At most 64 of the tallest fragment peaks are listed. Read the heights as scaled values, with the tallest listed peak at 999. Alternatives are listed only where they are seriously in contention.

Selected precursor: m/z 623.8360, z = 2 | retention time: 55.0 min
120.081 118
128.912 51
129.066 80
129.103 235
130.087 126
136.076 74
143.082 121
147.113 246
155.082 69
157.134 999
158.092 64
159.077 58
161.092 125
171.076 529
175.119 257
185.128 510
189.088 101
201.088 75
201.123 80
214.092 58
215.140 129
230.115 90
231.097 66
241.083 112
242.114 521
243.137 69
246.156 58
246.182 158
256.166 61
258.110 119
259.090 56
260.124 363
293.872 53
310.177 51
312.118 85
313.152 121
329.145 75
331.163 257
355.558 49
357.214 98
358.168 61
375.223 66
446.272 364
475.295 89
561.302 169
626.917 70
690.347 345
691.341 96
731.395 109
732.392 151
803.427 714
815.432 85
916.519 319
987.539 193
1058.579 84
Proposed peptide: TSAAIIEDTVAR - very strong
Formula: C52H91N15O20; Mass error: +0.8 ppm; Explained intensity: 71%; Bond coverage: 9 of 11; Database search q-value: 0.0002; Protein's organism: Proteus mirabilis; Precursor neutral mass: 1245.657 Da
Ions assigned:
ion	m/z
AA internal	143.08
AI-CO internal	157.13
y1-NH3	158.09
SA internal	159.08
a2	161.09
b2-H2O	171.08
y1	175.12
AI internal	185.13
b2	189.09
TV internal	201.12
IE-CO internal	215.14
SAA internal	230.12
b3-H2O	242.11
IE internal	243.14
y2	246.16
AAI internal	256.17
b3	260.12
b4-H2O	313.15
b4	331.16
y4	446.27
y5	561.30
y6	690.35
y7	803.43
y8	916.52
y9	987.54
y10	1058.58

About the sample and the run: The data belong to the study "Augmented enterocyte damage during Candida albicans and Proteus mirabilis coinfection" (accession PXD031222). The study's record names Candida albicans and Proteus mirabilis HI4320. Recorded for this sample: strain: HI4320; medium: KBM cell culture medium; treatment: none (unconditioned medium); time: 5 h. Digestion: trypsin. MS used: Q Exactive HF.